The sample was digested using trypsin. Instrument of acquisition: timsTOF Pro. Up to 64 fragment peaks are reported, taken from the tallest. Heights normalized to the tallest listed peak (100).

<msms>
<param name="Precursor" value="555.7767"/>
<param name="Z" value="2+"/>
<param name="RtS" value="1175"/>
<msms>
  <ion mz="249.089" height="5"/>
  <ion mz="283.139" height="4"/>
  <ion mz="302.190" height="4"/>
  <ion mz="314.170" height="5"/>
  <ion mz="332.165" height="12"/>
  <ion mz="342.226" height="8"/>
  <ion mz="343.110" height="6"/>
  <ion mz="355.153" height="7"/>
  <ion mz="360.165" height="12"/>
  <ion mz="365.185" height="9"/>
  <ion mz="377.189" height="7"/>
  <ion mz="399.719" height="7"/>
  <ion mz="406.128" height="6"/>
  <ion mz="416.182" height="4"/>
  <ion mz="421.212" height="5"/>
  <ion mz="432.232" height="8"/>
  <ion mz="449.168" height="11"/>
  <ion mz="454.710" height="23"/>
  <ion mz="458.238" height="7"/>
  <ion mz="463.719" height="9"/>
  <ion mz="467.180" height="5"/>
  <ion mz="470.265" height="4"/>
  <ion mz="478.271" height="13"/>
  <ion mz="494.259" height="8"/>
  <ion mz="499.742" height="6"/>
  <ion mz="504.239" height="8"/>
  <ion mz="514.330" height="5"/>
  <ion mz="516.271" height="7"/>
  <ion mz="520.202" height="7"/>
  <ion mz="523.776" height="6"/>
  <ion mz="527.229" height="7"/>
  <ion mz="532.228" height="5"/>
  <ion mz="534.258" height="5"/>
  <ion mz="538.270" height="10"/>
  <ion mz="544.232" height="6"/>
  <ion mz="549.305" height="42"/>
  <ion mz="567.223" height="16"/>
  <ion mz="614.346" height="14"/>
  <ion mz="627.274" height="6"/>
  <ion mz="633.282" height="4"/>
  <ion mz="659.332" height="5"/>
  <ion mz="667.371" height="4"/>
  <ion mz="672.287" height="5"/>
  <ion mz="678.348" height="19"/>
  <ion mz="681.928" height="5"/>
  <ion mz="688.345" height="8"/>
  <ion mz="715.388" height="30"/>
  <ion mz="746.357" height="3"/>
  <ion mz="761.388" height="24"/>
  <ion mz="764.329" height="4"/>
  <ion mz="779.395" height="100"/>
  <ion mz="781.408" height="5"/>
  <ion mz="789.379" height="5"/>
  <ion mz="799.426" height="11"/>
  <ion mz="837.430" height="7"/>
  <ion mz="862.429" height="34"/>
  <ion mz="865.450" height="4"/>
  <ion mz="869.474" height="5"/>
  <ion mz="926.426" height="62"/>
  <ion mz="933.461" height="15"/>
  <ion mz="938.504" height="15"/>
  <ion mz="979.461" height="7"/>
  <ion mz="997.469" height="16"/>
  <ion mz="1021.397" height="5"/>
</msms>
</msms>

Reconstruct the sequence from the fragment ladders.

Neutral mass 1109.539 Da (precursor m/z 555.7767, 2+).

y series, C-terminal residue first, counted from water plus a proton (19.018):
y? 365.185: +346.167 = residues left unassigned
y? 478.271: +113.086 = L/I
y? 549.305: +71.034 = A
y? 678.348: +129.043 = E
y? 779.395: +101.047 = T
y? 926.426: +147.031 = M(+15.99)
y? 997.469: +71.043 = A
From the last y ion up to MH+: 113.08 = L/I

From these steps alone: LAM(+15.99)TEAL<gap 346.167>. Any L could be I.

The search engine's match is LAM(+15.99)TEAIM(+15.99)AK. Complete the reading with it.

M(+15.99)AK accounts for the 346.167 gap (calc. 346.167).
The whole peptide comes to 1109.546 Da, against 1109.539 measured.

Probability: 99%
Fragment matches:
249.089 internal-M(+15.99)T
314.170 internal-EAI
332.165 b3
365.185 y3
449.168 internal-AM(+15.99)TE
454.710 y8-H2O^2
463.719 y8^2
478.271 y4
549.305 y5
614.346 y6-CH4SO
678.348 y6
761.388 y7-H2O
779.395 y7
862.429 y8-CH4SO
926.426 y8
979.461 y9-H2O
997.469 y9